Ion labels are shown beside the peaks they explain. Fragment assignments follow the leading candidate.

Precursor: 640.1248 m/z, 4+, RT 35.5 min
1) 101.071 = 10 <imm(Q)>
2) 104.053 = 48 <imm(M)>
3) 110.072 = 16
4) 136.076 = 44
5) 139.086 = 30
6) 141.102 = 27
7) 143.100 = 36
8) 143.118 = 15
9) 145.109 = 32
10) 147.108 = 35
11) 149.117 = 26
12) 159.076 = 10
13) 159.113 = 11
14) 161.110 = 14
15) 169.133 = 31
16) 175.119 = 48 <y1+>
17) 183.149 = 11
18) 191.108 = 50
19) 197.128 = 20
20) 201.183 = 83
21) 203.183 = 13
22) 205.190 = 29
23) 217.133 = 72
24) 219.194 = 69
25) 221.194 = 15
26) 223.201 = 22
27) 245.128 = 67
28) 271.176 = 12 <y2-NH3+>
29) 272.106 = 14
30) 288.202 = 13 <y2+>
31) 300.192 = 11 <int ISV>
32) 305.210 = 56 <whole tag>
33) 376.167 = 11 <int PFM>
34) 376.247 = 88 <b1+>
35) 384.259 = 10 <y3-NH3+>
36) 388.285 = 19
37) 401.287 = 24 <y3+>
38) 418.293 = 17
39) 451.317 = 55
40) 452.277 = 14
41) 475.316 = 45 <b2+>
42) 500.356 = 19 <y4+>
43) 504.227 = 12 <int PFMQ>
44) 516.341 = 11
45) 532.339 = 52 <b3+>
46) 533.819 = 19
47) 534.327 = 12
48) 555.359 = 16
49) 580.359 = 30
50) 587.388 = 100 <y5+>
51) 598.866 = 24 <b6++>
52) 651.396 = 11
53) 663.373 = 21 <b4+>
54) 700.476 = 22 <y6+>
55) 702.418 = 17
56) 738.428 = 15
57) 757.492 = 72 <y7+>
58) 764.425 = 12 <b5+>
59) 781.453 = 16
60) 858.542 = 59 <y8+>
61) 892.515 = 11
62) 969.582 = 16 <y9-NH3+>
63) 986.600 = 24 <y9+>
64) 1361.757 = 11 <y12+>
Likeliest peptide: [+304.2054]-AVGMTK[+304.2054]PFMQTGISVLLR, probability 99%
Modifications: an iTRAQ 8-plex tag on the N-terminus and an iTRAQ 8-plex tag on K6; Theoretical neutral mass: 2556.4745 Da; Backbone bonds with an ion: 15 of 17; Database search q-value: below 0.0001; Protein match: Glutamate receptor (A0A3Q1H3Y7); Residues: 110-127; Species: Acanthochromis polyacanthus; Observed mass: 2556.470 Da; Order not fixed by the main ion series: P7-M9

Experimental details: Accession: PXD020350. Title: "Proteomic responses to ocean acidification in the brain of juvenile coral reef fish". Species of origin: Acanthochromis polyacanthus. Experimental condition: material: whole brain; time: juvenile, 5 weeks old; extract: protein, tryptic peptides, SCX fractionated; mixed channels: control and elevated CO2 (short-term, long-term, inter-generational) for sensitive and tolerant parental phenotypes. The protease used was trypsin. The spectra were recorded on Q Exactive HF.